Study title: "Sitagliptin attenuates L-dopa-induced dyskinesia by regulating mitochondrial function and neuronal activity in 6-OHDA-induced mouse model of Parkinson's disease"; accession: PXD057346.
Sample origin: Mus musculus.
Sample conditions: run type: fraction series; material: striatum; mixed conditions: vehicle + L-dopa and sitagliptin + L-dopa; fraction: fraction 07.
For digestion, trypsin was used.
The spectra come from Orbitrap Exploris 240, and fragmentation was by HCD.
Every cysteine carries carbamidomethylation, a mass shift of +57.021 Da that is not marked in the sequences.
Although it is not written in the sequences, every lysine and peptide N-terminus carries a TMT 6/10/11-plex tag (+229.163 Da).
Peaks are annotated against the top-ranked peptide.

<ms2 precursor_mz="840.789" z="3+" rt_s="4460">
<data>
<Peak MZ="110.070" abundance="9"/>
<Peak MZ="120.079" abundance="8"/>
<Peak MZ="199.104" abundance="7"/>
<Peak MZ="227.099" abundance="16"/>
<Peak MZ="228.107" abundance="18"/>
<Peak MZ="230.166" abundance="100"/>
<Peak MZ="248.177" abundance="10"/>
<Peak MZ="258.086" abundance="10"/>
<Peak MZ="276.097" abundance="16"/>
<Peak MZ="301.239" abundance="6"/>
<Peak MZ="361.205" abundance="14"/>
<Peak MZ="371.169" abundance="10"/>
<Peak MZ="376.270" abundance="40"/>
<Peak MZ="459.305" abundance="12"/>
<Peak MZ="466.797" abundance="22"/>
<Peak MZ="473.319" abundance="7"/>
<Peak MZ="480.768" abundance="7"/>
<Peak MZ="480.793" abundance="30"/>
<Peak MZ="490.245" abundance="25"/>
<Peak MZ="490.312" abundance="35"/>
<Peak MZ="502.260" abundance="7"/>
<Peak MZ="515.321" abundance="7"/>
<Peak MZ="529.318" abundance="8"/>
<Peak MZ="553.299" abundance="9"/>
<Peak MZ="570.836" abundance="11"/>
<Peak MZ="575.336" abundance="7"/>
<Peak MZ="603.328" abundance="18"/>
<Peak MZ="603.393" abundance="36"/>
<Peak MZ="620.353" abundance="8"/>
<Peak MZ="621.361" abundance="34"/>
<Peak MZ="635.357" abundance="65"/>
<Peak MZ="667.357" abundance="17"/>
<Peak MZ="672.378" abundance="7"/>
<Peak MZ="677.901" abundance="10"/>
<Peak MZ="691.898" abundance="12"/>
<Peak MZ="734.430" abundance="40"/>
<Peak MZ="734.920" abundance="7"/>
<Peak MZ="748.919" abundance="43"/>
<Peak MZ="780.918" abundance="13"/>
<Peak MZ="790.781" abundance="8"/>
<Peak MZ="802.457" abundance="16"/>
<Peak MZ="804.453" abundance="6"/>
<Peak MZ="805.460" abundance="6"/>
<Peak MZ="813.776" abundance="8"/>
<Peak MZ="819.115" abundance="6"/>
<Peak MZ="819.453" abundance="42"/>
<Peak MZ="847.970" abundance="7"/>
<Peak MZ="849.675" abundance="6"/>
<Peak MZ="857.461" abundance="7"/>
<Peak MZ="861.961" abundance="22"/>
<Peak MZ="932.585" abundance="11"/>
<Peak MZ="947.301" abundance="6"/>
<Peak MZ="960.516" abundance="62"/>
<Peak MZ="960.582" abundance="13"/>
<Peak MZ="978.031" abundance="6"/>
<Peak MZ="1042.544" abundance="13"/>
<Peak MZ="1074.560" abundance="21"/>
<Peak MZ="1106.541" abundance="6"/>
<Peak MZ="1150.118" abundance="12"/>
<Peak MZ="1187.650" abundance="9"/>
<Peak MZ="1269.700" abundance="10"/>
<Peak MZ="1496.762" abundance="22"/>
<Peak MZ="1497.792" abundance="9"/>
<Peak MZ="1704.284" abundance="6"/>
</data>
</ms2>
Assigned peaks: intact tag = 230.166; b1 = 361.205; y1 = 376.270; y6^2 = 480.768; b4^2 = 480.793; b2 = 490.245; y2 = 490.312; b5^2 = 529.318; a3 = 575.336; b3 = 603.328; y3 = 603.393; b7^2 = 667.357; y4 = 734.430; b9^2 = 780.918; p-CH4SO^3 = 819.453; a4 = 932.585; y6 = 960.516; b4 = 960.582; y7 = 1074.560; y8 = 1187.650; b7-CH4SO = 1269.700
Assignment: MQ(+0.98)LKPM(+15.99)EINPEMLNK, very high, 99%
Modifications: deamidation on Q2 and oxidation on M6
Elemental formula: C102[13C]12H193N22[15N]3O31S3
Matched intensity: 51%
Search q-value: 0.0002
Measured neutral mass: 2519.345 Da